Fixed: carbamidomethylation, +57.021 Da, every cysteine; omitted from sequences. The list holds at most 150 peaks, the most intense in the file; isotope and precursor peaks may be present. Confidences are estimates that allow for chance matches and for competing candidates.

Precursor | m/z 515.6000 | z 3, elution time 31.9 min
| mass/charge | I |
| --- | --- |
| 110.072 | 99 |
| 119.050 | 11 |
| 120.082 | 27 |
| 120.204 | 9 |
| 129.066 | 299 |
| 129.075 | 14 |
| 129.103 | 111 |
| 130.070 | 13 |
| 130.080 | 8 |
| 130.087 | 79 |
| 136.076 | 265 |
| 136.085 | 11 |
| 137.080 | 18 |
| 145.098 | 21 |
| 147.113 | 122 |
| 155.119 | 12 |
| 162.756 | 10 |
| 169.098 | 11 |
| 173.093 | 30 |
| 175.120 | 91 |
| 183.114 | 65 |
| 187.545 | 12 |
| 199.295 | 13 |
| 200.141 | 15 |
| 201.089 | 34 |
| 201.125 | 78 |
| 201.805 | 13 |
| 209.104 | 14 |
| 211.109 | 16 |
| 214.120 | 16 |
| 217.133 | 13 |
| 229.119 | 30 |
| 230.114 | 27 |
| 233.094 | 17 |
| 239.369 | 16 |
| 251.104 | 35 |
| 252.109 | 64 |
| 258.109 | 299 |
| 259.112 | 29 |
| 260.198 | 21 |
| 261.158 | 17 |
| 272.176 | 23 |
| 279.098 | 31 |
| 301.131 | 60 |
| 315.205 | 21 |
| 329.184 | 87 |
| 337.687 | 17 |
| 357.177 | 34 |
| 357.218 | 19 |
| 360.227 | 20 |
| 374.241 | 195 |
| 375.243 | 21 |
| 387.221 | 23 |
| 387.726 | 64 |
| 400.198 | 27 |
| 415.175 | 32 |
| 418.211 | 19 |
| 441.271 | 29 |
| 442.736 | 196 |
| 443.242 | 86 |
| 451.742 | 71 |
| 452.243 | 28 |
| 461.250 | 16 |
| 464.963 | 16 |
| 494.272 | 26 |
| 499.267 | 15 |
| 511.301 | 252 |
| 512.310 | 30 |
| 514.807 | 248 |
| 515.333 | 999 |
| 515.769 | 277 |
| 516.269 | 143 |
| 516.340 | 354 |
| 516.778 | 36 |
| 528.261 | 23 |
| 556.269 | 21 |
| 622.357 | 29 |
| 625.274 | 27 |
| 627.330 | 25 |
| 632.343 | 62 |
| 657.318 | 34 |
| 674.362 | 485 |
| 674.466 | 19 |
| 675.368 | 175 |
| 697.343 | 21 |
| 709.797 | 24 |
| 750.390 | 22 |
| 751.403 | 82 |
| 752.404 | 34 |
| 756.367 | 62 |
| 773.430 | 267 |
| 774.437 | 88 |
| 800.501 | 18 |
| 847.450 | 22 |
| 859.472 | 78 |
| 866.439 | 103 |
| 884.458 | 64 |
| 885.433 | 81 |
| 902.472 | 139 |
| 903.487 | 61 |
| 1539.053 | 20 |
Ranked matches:
1. [+43.0058]-AMRIGAEVYHNLK (90%)
Mods: carbamylation on the N-terminus
Formula: C67H109N21O19S
Calculated mass: 1543.7929 Da
Matched intensity: 51%
Species: Homo sapiens
Precursor neutral mass: 1543.778 Da
Residues the ladder does not order: A1-A6
What each peak is:
110.07  imm(H)
129.07  internal GA
129.10  y1-H2O
130.07  internal GA isotope
130.09  y1-NH3
136.08  imm(Y)
137.08  imm(Y) isotope
147.11  y1
173.09  internal AE-CO
201.09  internal AE
201.13  internal EV-CO
211.11  internal EV-H2O
229.12  internal EV
252.11  internal HN
258.11  internal GAE
259.11  internal GAE isotope
260.20  y2
301.13  internal YH
337.69  y5++
357.18  internal GAEV
357.22  y3-NH3
374.24  y3
375.24  y3 isotope
387.22  y6++
400.20  internal VYH
415.18  internal YHN
442.74  y7-H2O++
443.24  y7-H2O++ isotope
451.74  y7++
452.24  y7++ isotope
494.27  y4-NH3
511.30  y4
528.26  internal YHNL
674.36  y5
675.37  y5 isotope
773.43  y6
774.44  y6 isotope
884.46  y7-H2O
902.47  y7

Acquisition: The specimen is from Homo sapiens. Fragmentation = HCD.